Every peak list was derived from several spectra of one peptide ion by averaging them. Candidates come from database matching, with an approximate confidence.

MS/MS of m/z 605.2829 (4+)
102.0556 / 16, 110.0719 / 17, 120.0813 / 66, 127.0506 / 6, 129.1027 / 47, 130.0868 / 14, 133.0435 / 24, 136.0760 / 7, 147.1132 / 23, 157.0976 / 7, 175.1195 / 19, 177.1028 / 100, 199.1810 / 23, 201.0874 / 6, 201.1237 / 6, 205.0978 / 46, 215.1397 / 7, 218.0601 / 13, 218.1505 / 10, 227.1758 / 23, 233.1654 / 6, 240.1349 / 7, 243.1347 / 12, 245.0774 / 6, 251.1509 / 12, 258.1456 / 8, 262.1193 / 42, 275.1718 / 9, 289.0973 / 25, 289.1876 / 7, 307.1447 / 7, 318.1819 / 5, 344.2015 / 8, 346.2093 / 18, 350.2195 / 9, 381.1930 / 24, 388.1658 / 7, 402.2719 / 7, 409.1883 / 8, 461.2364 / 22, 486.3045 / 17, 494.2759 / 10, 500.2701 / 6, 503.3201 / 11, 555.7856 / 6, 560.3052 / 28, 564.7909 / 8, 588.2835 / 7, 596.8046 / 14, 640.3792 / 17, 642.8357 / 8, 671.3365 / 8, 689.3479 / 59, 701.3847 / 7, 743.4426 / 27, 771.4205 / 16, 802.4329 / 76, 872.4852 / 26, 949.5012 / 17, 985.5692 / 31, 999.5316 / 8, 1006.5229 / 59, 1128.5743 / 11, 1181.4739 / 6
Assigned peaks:
y1	147.1132
y2	218.1505
y3	289.1876
y4	402.2719
y5	503.3201
y6	640.3792
y7	771.4205
y9	999.5316
y9^2	500.2701
y10	1128.5743
y10^2	564.7909
y12^2	642.8357
b2	218.0601
b3	289.0973
b4	388.1658
y1-H2O	129.1027
y1-NH3	130.0868
y2-NH3	201.1237
y10-H2O^2	555.7856
a1	133.0435
Imm-E	102.0556
Imm-H	110.0719
What it could be:
  C[+57.0215]GAVKEEC[+57.0215]AEGVEDIMHTLAAK: 0.99
Chemical formula: C99H164N28O36S3 | Calculated mass: 2417.1025 Da | Intensity explained: 25% | Bond coverage: 13 of 21 | From protein: Zinc uptake regulation protein (zur, P0AC51) | Organism: Escherichia coli | Residues the ladder does not order: C1-G2, K5-E10, G11-V12, D14-I15

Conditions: Taxonomy: Escherichia coli. Precursor fragmentation: HCD.